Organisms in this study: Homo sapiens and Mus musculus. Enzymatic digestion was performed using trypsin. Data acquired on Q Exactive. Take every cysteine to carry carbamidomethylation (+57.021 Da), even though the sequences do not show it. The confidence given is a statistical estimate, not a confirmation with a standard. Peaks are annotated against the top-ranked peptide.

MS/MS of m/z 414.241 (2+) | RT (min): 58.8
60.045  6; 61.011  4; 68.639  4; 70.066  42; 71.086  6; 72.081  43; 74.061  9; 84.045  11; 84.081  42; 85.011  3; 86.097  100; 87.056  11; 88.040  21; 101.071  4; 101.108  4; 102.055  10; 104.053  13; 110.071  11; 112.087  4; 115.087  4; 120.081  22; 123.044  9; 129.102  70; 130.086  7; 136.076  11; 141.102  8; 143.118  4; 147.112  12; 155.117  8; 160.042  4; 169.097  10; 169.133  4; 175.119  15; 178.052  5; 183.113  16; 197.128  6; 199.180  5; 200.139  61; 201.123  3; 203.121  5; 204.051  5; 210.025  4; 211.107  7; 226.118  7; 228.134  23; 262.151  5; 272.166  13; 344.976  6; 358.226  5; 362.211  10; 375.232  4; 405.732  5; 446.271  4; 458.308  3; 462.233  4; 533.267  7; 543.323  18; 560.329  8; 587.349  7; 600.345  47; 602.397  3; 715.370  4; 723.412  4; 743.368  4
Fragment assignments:
- 175.119: y1 +R
- 262.151: y2 +S
- 375.232: y3 +L
- 446.271: y4 +A
- 543.323: y5 +P
- 272.166: y5++
- 600.345: y6 +G
- 228.134: b2 +NL
- 211.107: b2-NH3
- 87.056: a1
- 200.139: a2
- 141.102: int PA-CO
- 169.097: int PA
- 183.113: int LS-H2O
- 201.123: int LS
- 226.118: int GPA
- 60.045: imm(S)
- 70.066: imm(P)
- 86.097: imm(L/I)
- 112.087: imm(R-NH3)
First choice: NLGPALSR, confident, 99%
Formula: C35H62N12O11 | Calculated mass: 826.4661 Da | Explained intensity: 48% | Cleavages seen: 6 of 7 | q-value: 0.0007 | Residues the ladder does not order: N1-L2